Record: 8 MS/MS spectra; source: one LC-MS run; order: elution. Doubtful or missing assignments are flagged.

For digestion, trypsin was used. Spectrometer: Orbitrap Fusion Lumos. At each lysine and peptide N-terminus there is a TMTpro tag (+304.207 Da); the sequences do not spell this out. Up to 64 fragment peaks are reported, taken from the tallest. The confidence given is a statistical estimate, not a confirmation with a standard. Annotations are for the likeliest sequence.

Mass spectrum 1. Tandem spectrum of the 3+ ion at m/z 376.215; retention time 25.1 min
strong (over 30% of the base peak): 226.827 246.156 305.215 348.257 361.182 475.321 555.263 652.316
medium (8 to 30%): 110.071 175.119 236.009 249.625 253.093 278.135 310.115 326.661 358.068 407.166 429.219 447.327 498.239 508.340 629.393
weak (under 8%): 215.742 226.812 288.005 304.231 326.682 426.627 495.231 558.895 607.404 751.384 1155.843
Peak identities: 110.071: immonium H, 175.119: y1, 246.156: y2, 249.625: y4++, 253.093: internal HD, 278.135: y5++, 305.215: cleaved tag, 310.115: internal GHD, 326.661: y6++, 348.257: a1, 361.182: y3, 407.166: internal PGHD, 447.327: a2, 475.321: b2, 498.239: y4, 555.263: y5, 629.393: b4, 652.316: y6, 751.384: y7
Sequence: AVPGHDAR - near certain
Neutral mass: 1125.623 Da; Order not fixed by the main ion series: none

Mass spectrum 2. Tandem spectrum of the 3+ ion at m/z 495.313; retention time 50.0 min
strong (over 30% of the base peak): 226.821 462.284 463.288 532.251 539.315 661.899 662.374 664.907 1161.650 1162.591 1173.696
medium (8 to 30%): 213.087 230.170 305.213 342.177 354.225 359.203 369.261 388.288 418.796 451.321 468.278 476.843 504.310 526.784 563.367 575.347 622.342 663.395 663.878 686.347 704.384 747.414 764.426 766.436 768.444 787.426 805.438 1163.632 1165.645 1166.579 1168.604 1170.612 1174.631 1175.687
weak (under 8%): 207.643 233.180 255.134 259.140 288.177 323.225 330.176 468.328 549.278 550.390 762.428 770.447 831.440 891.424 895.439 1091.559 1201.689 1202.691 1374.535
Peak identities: 305.213: cleaved tag, 342.177: y3-NH3, 359.203: y3, 369.261: b1++, 418.796: b2++, 468.328: b3++, 532.251: y4-NH3, 549.278: y4, 563.367: b4++, 747.414: y6
Sequence: KVVW[+3.9949]PSR - toss-up
Neutral mass: 1482.917 Da

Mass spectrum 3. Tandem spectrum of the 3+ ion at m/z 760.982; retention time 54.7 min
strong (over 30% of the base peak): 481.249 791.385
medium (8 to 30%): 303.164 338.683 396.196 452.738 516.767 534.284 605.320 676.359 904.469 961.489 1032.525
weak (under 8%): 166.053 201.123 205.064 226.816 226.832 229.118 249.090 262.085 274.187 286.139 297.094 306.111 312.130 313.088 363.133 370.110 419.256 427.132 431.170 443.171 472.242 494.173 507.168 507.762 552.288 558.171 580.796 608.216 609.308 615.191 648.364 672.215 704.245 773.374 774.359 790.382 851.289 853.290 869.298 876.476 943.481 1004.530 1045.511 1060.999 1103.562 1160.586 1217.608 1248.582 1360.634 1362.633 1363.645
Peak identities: 201.123: internal DL-CO, 205.064: internal GM[+15.9949], 229.118: internal DL, 262.085: internal GGM[+15.9949], 286.139: internal DLG, 313.088: y2, 370.110: y3, 419.256: b1, 427.132: y4, 534.284: b2, 558.171: y5, 605.320: b3, 615.191: y6, 648.364: a4, 672.215: y7, 676.359: b4, 773.374: b5-H2O, 774.359: b5-NH3, 791.385: b5, 876.476: a6, 904.469: b6, 943.481: b7-H2O, 961.489: b7, 1004.530: a8, 1032.525: b8, 1103.562: b9, 1160.586: b10, 1217.608: b11
Sequence: NDAADLGAAGGM[+15.9949]GGMGGMGGM[+31.9898]M - toss-up; else NDAADLGAAGGMGGM[+15.9949]GGMGGM[+31.9898]M - long shot; else NDAADLGAAGGM[+15.9949]GGMGGMGGMM[+31.9898] - long shot
These differ only in where the modification sits.
Neutral mass: 2279.924 Da

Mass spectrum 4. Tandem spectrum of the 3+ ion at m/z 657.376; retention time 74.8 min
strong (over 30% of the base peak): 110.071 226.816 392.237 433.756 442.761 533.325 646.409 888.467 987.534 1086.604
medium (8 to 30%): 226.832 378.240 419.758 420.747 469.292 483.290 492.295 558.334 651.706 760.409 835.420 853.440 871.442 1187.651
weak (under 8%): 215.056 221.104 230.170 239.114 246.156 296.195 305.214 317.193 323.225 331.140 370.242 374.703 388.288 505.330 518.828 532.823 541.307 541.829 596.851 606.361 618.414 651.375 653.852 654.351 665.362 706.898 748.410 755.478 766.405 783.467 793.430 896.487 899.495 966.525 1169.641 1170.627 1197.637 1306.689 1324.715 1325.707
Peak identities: 110.071: immonium H, 221.104: internal HT-H2O, 239.114: internal HT, 246.156: y2, 305.214: cleaved tag, 317.193: y3, 331.140: internal QW[+15.9949], 392.237: b4++, 433.756: b5-H2O++, 442.761: b5++, 483.290: b6-H2O++, 492.295: b6++, 505.330: a2, 532.823: b7-H2O++, 533.325: b2, 541.307: y5-NH3, 541.829: b7++, 558.334: y5, 596.851: b8-H2O++, 618.414: a3, 646.409: b3, 651.375: p-H2O+++, 651.706: p-NH3+++, 653.852: y11-H2O++, 654.351: y11-NH3++, 706.898: b9++, 755.478: a4, 760.409: y6, 783.467: b4, 871.442: y7-NH3, 888.467: y7, 987.534: y8, 1086.604: y9, 1169.641: y10-H2O, 1170.627: y10-NH3, 1187.651: y10, 1306.689: y11-H2O, 1324.715: y11, 1325.707: y11 iso1
Sequence: EVLHTVVQW[+15.9949]QLAAR - likely
Neutral mass: 1969.106 Da

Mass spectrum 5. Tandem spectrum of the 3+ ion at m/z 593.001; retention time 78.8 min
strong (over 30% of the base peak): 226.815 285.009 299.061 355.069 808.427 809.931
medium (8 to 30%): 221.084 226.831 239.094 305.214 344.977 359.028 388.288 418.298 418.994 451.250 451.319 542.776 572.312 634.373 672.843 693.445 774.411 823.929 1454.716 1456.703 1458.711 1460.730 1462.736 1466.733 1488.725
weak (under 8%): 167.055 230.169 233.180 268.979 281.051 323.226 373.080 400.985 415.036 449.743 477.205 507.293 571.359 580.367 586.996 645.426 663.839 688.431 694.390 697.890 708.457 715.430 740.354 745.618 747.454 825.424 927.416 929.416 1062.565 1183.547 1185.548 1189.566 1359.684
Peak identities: 305.214: cleaved tag, 418.298: b1, 451.250: y5++, 451.319: y1, 572.312: y7++, 580.367: y2, 586.996: p-H2O+++, 634.373: b3, 693.445: y3, 747.454: b4, 1359.684: y9
Sequence: ISEIEADLEK and a sodium ion in place of a proton (+21.982 Da), position not fixed by the fragments - toss-up
Neutral mass: 1775.981 Da

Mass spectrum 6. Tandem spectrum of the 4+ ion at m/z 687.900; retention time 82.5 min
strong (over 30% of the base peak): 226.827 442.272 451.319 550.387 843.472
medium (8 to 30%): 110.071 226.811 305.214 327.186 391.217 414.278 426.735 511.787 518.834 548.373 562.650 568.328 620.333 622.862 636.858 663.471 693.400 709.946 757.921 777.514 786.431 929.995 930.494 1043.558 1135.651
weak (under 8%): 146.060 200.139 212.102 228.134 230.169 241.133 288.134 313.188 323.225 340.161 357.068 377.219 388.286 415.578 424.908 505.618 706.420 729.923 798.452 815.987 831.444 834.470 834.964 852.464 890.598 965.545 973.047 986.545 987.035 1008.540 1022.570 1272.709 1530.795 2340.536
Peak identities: 110.071: immonium H, 200.139: internal LN-CO, 212.102: internal PN, 228.134: internal LN, 288.134: internal PW[+3.9949], 305.214: cleaved tag, 313.188: internal QAL, 327.186: b3++, 340.161: internal PNQ, 391.217: b4++, 414.278: a1, 424.908: b9+++, 426.735: b5++, 442.272: b1, 451.319: y1, 505.618: b11+++, 511.787: b7++, 550.387: y2, 568.328: b8++, 620.333: b14+++, 636.858: b9++, 663.471: y3, 693.400: b10++, 757.921: b11++, 777.514: y4, 786.431: b12++, 834.964: b13++, 852.464: b5, 890.598: y5, 929.995: b14++, 930.494: b14++ iso1, 965.545: b6, 986.545: b15++, 1022.570: b7, 1043.558: b16++, 1135.651: b8, 1272.709: b9
Sequence: HPNQALGLHLEGPW[+3.9949]LNLVK - very likely
Neutral mass: 2747.571 Da; Order not fixed by the main ion series: P2-N3

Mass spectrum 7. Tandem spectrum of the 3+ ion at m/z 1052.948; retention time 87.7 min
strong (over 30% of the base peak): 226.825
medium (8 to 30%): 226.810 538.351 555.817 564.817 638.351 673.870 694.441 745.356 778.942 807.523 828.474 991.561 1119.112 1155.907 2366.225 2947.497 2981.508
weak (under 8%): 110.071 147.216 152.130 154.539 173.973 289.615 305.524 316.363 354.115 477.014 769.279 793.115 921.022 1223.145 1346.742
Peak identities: 110.071: immonium H, 538.351: y2, 555.817: b9-H2O++, 564.817: b9++, 638.351: b10++, 673.870: b11++, 694.441: y4, 778.942: b13++, 807.523: y5, 828.474: b14++, 921.022: b16++, 991.561: b8, 1119.112: b20++, 1346.742: b11
Sequence: SIGGLGTTHFAPIVNAPEVAILGVSK - very likely
Neutral mass: 3155.822 Da; Order not fixed by the main ion series: S1-T8, P12-I13, N15-A16, P17-A20, G23-V24, S25-K26

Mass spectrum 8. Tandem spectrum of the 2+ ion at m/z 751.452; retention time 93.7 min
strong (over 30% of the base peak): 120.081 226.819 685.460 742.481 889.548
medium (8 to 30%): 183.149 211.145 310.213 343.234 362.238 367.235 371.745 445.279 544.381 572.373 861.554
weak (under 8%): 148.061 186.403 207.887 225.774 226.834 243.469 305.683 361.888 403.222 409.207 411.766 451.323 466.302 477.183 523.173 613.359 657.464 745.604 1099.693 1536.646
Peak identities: 120.081: immonium F, 148.061: y1, 183.149: internal PL-CO, 211.145: internal PL, 310.213: internal PIV, 362.238: b1, 367.235: internal PIVG, 403.222: y4, 466.302: internal PIVGV, 544.381: a3, 572.373: b3, 613.359: y6, 657.464: a4, 685.460: b4, 742.481: b5, 861.554: a6, 889.548: b6, 1099.693: b8
Sequence: GPLIGFPIVGVE - near certain
Neutral mass: 1500.889 Da; Order not fixed by the main ion series: P2-L3, P7-I8, V9-V11